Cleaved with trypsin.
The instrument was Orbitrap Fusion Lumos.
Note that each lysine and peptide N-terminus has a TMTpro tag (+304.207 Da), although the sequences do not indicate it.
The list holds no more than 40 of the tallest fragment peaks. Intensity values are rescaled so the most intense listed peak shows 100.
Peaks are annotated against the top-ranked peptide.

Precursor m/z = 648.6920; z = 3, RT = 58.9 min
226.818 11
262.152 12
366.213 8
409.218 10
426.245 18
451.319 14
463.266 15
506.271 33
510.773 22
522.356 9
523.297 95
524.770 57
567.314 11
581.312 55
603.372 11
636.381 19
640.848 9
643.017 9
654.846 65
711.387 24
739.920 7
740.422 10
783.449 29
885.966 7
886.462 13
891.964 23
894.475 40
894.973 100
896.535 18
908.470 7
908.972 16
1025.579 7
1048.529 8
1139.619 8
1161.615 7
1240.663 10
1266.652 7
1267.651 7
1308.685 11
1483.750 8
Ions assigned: {"y4": 426.245, "y5": 523.297, "y5^2": 262.152, "y6": 636.381, "y7": 783.449, "y8": 896.535, "y9": 1025.579, "y10": 1139.619, "y11": 1240.663, "y13": 1483.750, "b6": 1048.529, "b6^2": 524.770, "b7": 1161.615, "b7^2": 581.312, "b8": 1308.685, "b8^2": 654.846, "b9^2": 711.387, "y4-NH3": 409.218, "y5-NH3": 506.271, "parent-NH3^3": 643.017}
Peptide: RNETNELFIPPGPR
Est. probability: 99%
Modified residues: only the fixed ones
Formula: C80[13C]7H139N23[15N]2O25
Matched intensity: 59%
Bonds covered: 9 of 13
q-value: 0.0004
Residues the ladder does not order: N2-E3, P11-R14